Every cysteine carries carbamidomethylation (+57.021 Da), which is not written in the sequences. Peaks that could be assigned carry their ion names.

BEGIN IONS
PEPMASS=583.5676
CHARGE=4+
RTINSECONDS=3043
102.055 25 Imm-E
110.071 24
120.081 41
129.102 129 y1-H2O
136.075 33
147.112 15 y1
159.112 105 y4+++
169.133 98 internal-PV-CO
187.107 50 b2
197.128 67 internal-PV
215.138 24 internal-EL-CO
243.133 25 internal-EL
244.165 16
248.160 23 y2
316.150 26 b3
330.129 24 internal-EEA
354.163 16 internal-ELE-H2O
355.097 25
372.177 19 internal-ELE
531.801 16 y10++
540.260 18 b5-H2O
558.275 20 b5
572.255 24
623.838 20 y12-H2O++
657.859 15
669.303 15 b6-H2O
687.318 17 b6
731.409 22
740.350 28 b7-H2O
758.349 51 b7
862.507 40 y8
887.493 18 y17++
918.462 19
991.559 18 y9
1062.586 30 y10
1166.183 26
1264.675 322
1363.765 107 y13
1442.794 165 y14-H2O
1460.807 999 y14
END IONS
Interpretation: SVELEEALPVTTAEGMAKKVTK - 0.99
Modifications: none | Error: +0.4 ppm | Explained intensity: 80% | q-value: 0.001 | From protein: Histone H1.10 (H1-10, Q92522) | Neutral mass: 2330.241 Da | Order not fixed by the main ion series: S1-V2, L4-E5, V10-T12, G15-K18, K19-V20

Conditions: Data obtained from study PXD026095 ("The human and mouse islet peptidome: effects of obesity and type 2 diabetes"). Organisms in this study: Homo sapiens and Mus musculus. Data were acquired on peptides that had not been treated with a protease. Acquisition was done on Q Exactive.